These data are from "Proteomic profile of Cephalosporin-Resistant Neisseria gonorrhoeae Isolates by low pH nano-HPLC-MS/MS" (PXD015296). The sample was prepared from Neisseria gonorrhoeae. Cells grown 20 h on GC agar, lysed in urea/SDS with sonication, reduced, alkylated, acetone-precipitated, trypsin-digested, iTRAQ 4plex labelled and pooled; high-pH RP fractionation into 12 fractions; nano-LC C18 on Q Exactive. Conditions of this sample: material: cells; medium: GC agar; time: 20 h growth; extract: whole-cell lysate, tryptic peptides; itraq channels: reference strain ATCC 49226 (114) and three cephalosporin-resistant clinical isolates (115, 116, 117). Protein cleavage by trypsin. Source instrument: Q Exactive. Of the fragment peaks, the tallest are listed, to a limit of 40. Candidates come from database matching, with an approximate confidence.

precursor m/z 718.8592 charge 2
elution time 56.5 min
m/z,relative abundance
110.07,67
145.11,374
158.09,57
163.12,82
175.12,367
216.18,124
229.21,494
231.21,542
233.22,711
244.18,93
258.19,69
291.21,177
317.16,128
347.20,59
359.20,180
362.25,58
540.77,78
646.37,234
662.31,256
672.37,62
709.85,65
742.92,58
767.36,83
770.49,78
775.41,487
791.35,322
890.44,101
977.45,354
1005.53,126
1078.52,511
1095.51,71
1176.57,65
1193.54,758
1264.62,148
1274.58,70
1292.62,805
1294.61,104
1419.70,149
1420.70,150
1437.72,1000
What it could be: {"[iTRAQ4plex]-VDTSDEWITAR": "99%"}
Theoretical neutral mass: 1435.7065 Da | Explained intensity: 41% | From protein: Beta-ketoacyl-[acyl-carrier-protein] synthase III (fabH, Q5F4X5) | Location: 27-37 | Protein's organism: Neisseria gonorrhoeae | Observed mass: 1435.704 Da | Residues whose order the peaks leave open: T3-S4, W7-I8, T9-A10
Marked peaks:
145.11 cleaved tag
158.09 y1-NH3
175.12 y1
216.18 a1
244.18 b1
347.20 y3
359.20 b2
646.37 y5
662.31 b5
709.85 p-H2O^2
775.41 y6
791.35 b6
890.44 y7
1078.52 y9
1193.54 y10